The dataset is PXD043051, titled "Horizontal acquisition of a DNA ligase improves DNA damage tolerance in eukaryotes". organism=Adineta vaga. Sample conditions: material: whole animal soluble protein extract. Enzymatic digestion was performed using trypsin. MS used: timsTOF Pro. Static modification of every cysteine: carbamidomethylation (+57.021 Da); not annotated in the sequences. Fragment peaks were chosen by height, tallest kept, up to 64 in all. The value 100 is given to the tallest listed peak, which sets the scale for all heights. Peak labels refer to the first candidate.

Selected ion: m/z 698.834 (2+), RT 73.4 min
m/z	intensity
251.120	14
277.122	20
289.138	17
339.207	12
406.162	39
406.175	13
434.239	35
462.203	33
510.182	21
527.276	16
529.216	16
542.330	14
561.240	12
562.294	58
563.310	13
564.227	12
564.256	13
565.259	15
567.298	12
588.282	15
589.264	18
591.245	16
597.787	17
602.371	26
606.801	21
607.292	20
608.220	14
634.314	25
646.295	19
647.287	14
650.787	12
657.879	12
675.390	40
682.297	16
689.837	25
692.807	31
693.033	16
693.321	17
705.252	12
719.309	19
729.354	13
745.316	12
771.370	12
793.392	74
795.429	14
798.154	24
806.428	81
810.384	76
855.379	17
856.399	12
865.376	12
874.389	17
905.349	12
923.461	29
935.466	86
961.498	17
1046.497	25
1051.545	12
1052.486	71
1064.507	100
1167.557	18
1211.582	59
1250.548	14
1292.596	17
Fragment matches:
| m/z | ion |
|---|---|
| 434.239 | y3 +WTK |
| 562.294 | y4 +Q |
| 675.390 | y5 +I |
| 806.428 | y6 +M |
| 935.466 | y7 +E |
| 1064.507 | y8 +E |
| 1211.582 | y9 +F |
| 462.203 | b4 |
| 591.245 | b5 +E |
| 1250.548 | b10 |
| 1046.497 | y8-H2O |
| 597.787 | y9-NH3²⁺ |
| 705.252 | b6-NH3 |
| 689.837 | precursor-H2O²⁺ |
| 406.162 | int FEE |
Sequence: NAFEEMIQWTK
Match confidence: 0.99
Modified residues: none | Matched intensity: 40% | Cleavages seen: 8 of 10 | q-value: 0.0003 | Observed mass: 1395.653 Da